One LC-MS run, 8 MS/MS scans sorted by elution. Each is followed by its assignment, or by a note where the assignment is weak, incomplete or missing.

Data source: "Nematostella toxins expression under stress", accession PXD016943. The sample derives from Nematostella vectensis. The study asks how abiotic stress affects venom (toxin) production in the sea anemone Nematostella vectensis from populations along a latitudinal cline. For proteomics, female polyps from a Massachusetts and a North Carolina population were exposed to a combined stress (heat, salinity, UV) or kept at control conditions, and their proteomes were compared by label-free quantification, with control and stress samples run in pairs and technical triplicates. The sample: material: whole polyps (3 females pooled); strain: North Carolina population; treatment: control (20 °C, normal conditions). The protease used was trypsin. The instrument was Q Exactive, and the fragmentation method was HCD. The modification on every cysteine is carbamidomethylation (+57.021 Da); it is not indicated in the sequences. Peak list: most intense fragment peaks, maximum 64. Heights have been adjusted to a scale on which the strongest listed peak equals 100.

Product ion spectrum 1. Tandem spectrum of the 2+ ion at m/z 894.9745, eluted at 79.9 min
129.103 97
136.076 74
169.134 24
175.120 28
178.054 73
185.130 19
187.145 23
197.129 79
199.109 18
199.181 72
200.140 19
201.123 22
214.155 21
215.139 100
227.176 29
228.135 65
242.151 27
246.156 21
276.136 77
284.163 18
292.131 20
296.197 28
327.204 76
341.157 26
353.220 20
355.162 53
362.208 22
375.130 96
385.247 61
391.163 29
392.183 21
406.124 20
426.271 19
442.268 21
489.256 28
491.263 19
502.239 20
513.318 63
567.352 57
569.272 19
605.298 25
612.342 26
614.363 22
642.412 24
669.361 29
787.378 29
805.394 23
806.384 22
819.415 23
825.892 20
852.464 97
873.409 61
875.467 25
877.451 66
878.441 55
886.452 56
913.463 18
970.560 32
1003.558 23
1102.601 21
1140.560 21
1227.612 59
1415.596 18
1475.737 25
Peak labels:
m/z 175.120: y1
m/z 246.156: y2
m/z 513.318: y5
m/z 614.363: y6
m/z 875.467: y8
m/z 1102.601: y10
m/z 1475.737: y13
m/z 200.140: b2
m/z 442.268: b4
m/z 913.463: b8
m/z 970.560: y9-H2O
m/z 296.197: b3-NH3
Proposed sequence: KAIEDENLNFTPGIAR with an M+1 precursor
Reliability: 90%
Lower-ranked matches: none close
Precursor neutral mass: 1787.934 Da (M+1 peak)

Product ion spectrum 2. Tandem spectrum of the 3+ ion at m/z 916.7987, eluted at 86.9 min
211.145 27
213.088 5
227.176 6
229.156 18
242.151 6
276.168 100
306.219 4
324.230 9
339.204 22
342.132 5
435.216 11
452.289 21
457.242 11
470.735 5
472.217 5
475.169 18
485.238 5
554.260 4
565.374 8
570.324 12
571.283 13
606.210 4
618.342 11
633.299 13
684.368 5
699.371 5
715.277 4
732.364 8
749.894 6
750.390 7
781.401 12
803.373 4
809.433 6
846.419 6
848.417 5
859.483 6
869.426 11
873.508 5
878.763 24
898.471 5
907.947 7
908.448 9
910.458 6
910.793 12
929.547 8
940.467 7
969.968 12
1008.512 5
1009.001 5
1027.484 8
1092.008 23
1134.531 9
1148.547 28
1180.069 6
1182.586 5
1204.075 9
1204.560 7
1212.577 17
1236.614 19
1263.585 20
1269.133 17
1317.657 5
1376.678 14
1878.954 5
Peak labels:
m/z 276.168: y2
m/z 633.299: y5
m/z 732.364: y6
m/z 869.426: y7
m/z 435.216: y7++
m/z 940.467: y8
m/z 470.735: y8++
m/z 1182.586: y10
m/z 969.968: y17++
m/z 1027.484: y18++
m/z 1092.008: y19++
m/z 1148.547: y20++
m/z 1212.577: y21++
m/z 1269.133: y22++
m/z 846.419: y22+++
m/z 1317.657: y23++
m/z 878.763: y23+++
m/z 211.145: b2
m/z 324.230: b3
m/z 452.289: b4
m/z 565.374: b5
m/z 1878.954: b17
m/z 1008.512: b18++
m/z 1236.614: b22++
m/z 1204.075: y21-NH3++
m/z 306.219: b3-H2O
m/z 910.458: precursor-H2O+++
m/z 910.793: precursor-NH3+++
m/z 242.151: internal-LQ
m/z 339.204: internal-PLQ
m/z 475.169: internal-ETDE
Proposed sequence: LPLQIEDASRPETDELAHVNQDTR with an M+1 precursor
Reliability: 99%
Lower-ranked matches: none close
Precursor neutral mass: 2747.374 Da (M+1 peak)

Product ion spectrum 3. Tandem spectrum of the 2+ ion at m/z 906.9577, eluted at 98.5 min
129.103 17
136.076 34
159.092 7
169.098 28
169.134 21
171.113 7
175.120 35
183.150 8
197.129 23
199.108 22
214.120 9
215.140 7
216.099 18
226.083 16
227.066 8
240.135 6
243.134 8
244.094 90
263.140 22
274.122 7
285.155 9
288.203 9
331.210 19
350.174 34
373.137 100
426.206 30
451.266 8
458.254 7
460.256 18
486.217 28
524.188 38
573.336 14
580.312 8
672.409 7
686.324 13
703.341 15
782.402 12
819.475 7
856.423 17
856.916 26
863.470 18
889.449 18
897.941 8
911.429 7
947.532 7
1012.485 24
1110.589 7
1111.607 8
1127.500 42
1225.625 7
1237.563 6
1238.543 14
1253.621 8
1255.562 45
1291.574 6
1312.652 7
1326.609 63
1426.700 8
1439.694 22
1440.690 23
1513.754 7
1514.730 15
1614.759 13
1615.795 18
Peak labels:
m/z 175.120: y1
m/z 331.210: y3
m/z 460.256: y4
m/z 573.336: y5
m/z 672.409: y6
m/z 819.475: y7
m/z 947.532: y8
m/z 1110.589: y9
m/z 1225.625: y10
m/z 1312.652: y11
m/z 1426.700: y12
m/z 856.423: y15++
m/z 197.129: b2
m/z 169.134: a2
m/z 136.076: imm Y
Proposed sequence: VPTSNSDYQFVIEGVR with an M+2 precursor
Reliability: 98%
Lower-ranked matches: none close
Precursor neutral mass: 1811.901 Da (M+2 peak)

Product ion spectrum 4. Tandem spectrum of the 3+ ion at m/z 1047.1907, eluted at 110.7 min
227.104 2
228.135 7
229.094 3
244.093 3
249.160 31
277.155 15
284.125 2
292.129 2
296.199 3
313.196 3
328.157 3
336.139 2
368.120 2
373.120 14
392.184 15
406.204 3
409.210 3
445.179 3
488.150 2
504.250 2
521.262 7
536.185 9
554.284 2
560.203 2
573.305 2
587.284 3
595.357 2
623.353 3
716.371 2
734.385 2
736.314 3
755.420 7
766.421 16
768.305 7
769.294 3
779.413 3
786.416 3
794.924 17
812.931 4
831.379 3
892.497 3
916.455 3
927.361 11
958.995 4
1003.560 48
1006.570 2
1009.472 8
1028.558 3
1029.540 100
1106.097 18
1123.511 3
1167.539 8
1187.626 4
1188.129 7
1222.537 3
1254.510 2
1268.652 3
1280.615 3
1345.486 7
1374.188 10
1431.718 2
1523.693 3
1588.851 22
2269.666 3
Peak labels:
m/z 409.210: y3
m/z 779.413: y6
m/z 892.497: y7
m/z 1588.851: y13
m/z 794.924: y13++
m/z 1106.097: y20++
m/z 1187.626: y21++
m/z 277.155: b2
m/z 392.184: b3
m/z 927.361: b7
m/z 1222.537: b10
m/z 786.416: y13-NH3++
m/z 249.160: a2
m/z 229.094: internal-NGG
m/z 296.199: internal-PVV
m/z 373.120: internal-PDC
m/z 488.150: internal-DPDC
m/z 536.185: internal-PDCY
m/z 1188.129: y21++ isotope
Proposed sequence: YLDPDCYPVVNGGVPETQQLLNQKFDK with an M+2 precursor
Reliability: 75%
Lower-ranked matches: YLDPDCYPVVN(deam)GGVPETQQLLNQKFDK with an M+1 precursor, probability 15%
Precursor neutral mass: 3138.550 Da (M+2 peak)

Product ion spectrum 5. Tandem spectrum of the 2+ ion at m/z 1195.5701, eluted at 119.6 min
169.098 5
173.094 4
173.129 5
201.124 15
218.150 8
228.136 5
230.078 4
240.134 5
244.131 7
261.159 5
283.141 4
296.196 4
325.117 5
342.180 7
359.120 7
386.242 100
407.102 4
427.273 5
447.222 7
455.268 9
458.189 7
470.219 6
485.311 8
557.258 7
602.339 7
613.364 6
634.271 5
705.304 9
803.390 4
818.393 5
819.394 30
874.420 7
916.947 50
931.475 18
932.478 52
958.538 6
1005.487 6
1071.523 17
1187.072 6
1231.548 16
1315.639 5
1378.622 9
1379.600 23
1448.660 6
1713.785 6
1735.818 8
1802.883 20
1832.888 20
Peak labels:
m/z 218.150: y2
m/z 386.242: y4
m/z 485.311: y5
m/z 1071.523: y10
m/z 1231.548: y11
m/z 1378.622: y12
m/z 1735.818: y15
m/z 1832.888: y16
m/z 916.947: y16++
m/z 557.258: b5
m/z 201.124: y2-NH3
m/z 169.098: internal-PA
m/z 230.078: internal-DN
m/z 240.134: internal-PAA
m/z 359.120: internal-DNE
m/z 455.268: internal-PPFI
m/z 458.189: internal-VDNE
m/z 602.339: internal-PPFIF
Proposed sequence: VVDNEPPFIFCPDNMEVPAAK with an M+1 precursor
Reliability: 90%
Lower-ranked matches: none close
Precursor neutral mass: 2389.126 Da (M+1 peak)

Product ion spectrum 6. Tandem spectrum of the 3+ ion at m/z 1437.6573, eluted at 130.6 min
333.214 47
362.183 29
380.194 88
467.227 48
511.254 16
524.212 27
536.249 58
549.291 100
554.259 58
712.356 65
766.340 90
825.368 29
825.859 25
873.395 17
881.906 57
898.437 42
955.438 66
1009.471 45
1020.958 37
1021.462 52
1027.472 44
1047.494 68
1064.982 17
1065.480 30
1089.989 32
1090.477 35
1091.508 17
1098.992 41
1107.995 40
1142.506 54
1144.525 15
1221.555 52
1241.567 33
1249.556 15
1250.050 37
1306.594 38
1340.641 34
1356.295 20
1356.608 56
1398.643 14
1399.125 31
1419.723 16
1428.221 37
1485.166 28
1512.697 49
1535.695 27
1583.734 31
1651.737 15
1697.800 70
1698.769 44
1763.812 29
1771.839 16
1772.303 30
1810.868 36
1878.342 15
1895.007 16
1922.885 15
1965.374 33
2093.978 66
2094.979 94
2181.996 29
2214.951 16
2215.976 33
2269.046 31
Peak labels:
m/z 333.214: y3
m/z 549.291: y5
m/z 712.356: y6
m/z 898.437: y7
m/z 1027.472: y8
m/z 1142.506: y9
m/z 1241.567: y10
m/z 1340.641: y11
m/z 1512.697: y13
m/z 1583.734: y14
m/z 1698.769: y15
m/z 2094.979: y19
m/z 2181.996: y20
m/z 1091.508: y20++
m/z 2269.046: y21
m/z 1772.303: y32++
m/z 1878.342: y34++
m/z 1965.374: y36++
m/z 380.194: b3
m/z 467.227: b4
m/z 554.259: b5
m/z 766.340: b7
m/z 1009.471: b9
m/z 1221.555: b11
m/z 1535.695: b14
m/z 825.368: b15++
m/z 881.906: b16++
m/z 955.438: b17++
m/z 1020.958: b18++
m/z 2214.951: b20
m/z 1107.995: b20++
m/z 1249.556: b23++
m/z 1399.125: b26++
m/z 1485.166: b28++
m/z 1922.885: y17-H2O
m/z 1763.812: y32-NH3++
m/z 362.183: b3-H2O
m/z 536.249: b5-H2O
m/z 873.395: b16-NH3++
m/z 1098.992: b20-H2O++
m/z 1021.462: b18++ isotope
m/z 1250.050: b23++ isotope
Proposed sequence: LEHSSPDSRPDQGENLFMSSPGEIN(deam)AGDVVDEWYSEVSK with an M+2 precursor
Reliability: 80%
Lower-ranked matches: LEHSSPDSRPDQGEN(deam)LFMSSPGEINAGDVVDEWYSEVSK with an M+2 precursor, probability 5%
Precursor neutral mass: 4309.950 Da (M+2 peak)

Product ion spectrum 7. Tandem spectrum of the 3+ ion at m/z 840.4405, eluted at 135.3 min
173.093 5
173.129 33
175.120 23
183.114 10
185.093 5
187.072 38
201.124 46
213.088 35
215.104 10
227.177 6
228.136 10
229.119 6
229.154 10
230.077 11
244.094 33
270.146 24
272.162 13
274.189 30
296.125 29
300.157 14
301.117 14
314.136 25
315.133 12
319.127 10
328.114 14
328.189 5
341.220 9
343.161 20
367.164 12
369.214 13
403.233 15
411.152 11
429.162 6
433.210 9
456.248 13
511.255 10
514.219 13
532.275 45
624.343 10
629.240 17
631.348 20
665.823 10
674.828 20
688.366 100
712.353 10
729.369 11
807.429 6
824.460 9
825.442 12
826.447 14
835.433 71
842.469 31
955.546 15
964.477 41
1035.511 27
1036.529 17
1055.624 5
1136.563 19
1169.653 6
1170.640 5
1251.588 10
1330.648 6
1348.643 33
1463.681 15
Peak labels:
m/z 175.120: y1
m/z 274.189: y2
m/z 403.233: y3
m/z 532.275: y4
m/z 631.348: y5
m/z 688.366: y6
m/z 835.433: y7
m/z 964.477: y8
m/z 1035.511: y9
m/z 1136.563: y10
m/z 1251.588: y11
m/z 1348.643: y12
m/z 674.828: y12++
m/z 1463.681: y13
m/z 201.124: b2
m/z 729.369: b7
m/z 842.469: b8
m/z 955.546: b9
m/z 1169.653: b11
m/z 1330.648: y12-H2O
m/z 665.823: y12-H2O++
m/z 183.114: b2-H2O
m/z 270.146: b3-H2O
m/z 369.214: b4-H2O
m/z 712.353: b7-NH3
m/z 824.460: b8-H2O
m/z 825.442: b8-NH3
m/z 173.129: a2
m/z 173.093: internal-TA
m/z 185.093: internal-DP-CO
m/z 213.088: internal-DP
m/z 215.104: internal-VD
m/z 227.177: internal-LI
m/z 228.136: internal-NL
m/z 229.119: internal-LD
m/z 230.077: internal-DN
m/z 296.125: internal-PDT-H2O
m/z 314.136: internal-PDT
m/z 328.114: internal-DPD
m/z 328.189: internal-VLD
m/z 341.220: internal-NLI
m/z 343.161: internal-LDN
m/z 429.162: internal-DPDT
m/z 433.210: internal-EFGV
m/z 456.248: internal-LDNL
m/z 514.219: internal-PDTAE
m/z 826.447: b8-NH3 isotope
Proposed sequence: VTSVLDNLIVDPDTAEFGVEEVR with an M+2 precursor
Reliability: 99%
Lower-ranked matches: none close
Precursor neutral mass: 2518.300 Da (M+2 peak)

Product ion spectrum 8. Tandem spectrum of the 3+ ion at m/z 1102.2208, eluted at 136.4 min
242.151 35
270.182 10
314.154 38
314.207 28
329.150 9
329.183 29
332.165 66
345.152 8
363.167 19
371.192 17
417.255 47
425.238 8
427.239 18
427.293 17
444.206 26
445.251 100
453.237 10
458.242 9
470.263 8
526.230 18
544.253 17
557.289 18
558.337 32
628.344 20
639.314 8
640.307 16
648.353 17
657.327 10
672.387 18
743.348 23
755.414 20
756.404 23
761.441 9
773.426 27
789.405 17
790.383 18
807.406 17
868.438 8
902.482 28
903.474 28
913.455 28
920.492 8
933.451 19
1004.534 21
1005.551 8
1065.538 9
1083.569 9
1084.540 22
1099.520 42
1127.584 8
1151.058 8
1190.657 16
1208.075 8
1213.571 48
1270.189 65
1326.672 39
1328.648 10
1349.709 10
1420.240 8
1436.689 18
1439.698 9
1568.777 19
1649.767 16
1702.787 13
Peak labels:
m/z 444.206: y3
m/z 557.289: y4
m/z 743.348: y6
m/z 913.455: y8
m/z 1099.520: y10
m/z 1213.571: y11
m/z 1326.672: y12
m/z 1568.777: y14
m/z 1208.075: y21++
m/z 1328.648: y23++
m/z 648.353: b6
m/z 761.441: b7
m/z 445.251: b8++
m/z 1004.534: b9
m/z 1436.689: b13
m/z 868.438: b15++
m/z 363.167: y6-H2O++
m/z 1083.569: b10-H2O
m/z 1084.540: b10-NH3
m/z 242.151: internal-GIA
m/z 371.192: internal-EGIA
m/z 470.263: internal-EILN
Proposed sequence: MKGIAFIQDPDGYWIEILNGEGIADICHK with an M+1 precursor
Reliability: 90%
Lower-ranked matches: none close
Precursor neutral mass: 3303.641 Da (M+1 peak)